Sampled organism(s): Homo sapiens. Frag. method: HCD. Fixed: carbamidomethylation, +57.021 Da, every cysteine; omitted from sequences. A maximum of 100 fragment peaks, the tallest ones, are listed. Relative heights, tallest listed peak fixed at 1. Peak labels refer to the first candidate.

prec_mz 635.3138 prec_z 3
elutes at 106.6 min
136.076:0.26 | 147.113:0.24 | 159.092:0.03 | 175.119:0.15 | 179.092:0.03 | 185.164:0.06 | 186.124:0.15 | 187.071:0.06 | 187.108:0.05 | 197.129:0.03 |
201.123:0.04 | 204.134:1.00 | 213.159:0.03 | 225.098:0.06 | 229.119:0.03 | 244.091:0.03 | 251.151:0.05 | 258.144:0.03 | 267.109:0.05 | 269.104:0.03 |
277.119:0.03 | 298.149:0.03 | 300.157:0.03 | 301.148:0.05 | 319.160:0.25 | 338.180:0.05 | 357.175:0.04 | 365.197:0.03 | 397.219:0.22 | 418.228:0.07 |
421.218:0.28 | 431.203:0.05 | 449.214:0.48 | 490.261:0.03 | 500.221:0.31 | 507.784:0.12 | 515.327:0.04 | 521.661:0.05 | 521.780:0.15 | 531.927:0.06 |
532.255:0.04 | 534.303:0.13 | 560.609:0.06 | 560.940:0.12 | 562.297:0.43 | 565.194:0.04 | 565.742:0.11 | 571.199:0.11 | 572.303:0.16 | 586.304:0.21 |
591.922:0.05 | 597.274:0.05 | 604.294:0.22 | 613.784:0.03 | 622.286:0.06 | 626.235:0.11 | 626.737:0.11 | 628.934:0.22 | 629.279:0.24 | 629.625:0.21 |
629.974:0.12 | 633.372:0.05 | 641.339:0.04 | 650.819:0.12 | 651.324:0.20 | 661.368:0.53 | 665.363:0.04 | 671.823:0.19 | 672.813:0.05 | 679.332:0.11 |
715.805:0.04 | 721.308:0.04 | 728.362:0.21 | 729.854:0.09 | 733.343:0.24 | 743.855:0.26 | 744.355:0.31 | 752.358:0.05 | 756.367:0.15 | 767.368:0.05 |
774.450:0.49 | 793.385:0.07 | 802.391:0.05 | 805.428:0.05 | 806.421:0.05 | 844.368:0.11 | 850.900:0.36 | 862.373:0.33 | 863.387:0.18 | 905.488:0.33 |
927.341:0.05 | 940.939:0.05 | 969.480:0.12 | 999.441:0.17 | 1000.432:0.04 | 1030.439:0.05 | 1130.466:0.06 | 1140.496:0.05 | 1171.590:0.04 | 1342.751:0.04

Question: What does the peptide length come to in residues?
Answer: 17 amino acid residues.

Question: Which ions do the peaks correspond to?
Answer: 147.113 = y1 +K; 204.134 = y2 +G; 319.160 = y3 +D; 418.228 = y4 +V; 604.294 = y6 +GE; 733.343 = y7 +E; 862.373 = y8 +E; 999.441 = y9 +H; 500.221 = y9^2+; 1130.466 = y10 +M; 565.742 = y10^2+; 622.286 = y11^2+ +I; 671.823 = y12^2+ +V; 728.362 = y13^2+ +L; 560.609 = y15^3+ +SH; 449.214 = b4; 562.297 = b5 +L; 661.368 = b6 +V; 774.450 = b7 +I; 905.488 = b8 +M; 521.780 = b9^2+ +H; 1171.590 = b10 +E; 586.304 = b10^2+; 650.819 = b11^2+ +E; 679.332 = b12^2+ +G; 743.855 = b13^2+ +E; 793.385 = b14^2+ +V; 850.900 = b15^2+ +D; 186.124 = y2-H2O; 187.108 = y2-NH3; 301.148 = y3-H2O; 844.368 = y8-H2O; 431.203 = b4-H2O; 197.129 = a2; 421.218 = a4; 534.303 = a5; 633.372 = a6; 185.164 = int LV-CO; 187.071 = int EG; 201.123 = int IS; 213.159 = int LV; 225.098 = int SH; 229.119 = int EV; 251.151 = int HL; 267.109 = int HE; 269.104 = int MH; 338.180 = int ISH; 744.355 = b13^2+ isotope

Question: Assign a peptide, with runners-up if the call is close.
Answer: [Gln->pyro-Glu]-QISHLVIMHEEGEVDGK
Posterior probability: 99%